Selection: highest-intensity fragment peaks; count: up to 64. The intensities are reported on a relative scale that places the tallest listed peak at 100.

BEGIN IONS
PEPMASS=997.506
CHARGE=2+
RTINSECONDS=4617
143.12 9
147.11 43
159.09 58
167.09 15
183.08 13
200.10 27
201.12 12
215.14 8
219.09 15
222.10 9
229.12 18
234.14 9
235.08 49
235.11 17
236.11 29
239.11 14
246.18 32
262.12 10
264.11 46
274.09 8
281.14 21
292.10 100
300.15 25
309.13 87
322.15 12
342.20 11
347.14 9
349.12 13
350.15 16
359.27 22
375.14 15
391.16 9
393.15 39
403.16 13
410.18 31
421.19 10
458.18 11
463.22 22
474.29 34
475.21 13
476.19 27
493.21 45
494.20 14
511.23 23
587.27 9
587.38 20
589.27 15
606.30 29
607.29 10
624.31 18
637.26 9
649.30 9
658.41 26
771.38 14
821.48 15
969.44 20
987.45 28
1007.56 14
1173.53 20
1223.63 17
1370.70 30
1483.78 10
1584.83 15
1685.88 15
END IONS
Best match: (cam)-NHTTIFSEWYALDLVK
Chance of being right: 65%
Other contenders: NH(cam)TTIFSEWYALDLVK - 10%
The doubt is over which residue is modified.
Neutral mass: 1992.997 Da
Peak labels, assuming the first:
147.11: y1
159.09: immonium W
201.12: int. LD-28
215.14: int. TI
229.12: int. LD
235.11: int. FS
239.11: int. HT
246.18: y2
281.14: a2
292.10: b2-17
300.15: int. ALD
309.13: b2
322.15: int. WY-28
342.20: int. LDL
350.15: int. WY
359.27: y3
393.15: b3-17
403.16: int. SEW
410.18: b3
421.19: int. WYA
463.22: int. YALD
474.29: y4
493.21: b4-18
494.20: b4-17
511.23: b4
587.27: b9^2
587.38: y5
606.30: b5-18
607.29: b5-17
624.31: b5
658.41: y6
771.38: b6
821.48: y7
969.44: b8-18
987.45: b8
1007.56: y8
1173.53: b9
1223.63: y10
1370.70: y11
1483.78: y12
1584.83: y13
1685.88: y14

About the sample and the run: Derived from Escherichia coli. The digesting enzyme was trypsin. Which instrument and fragmentation? Q Exactive and HCD.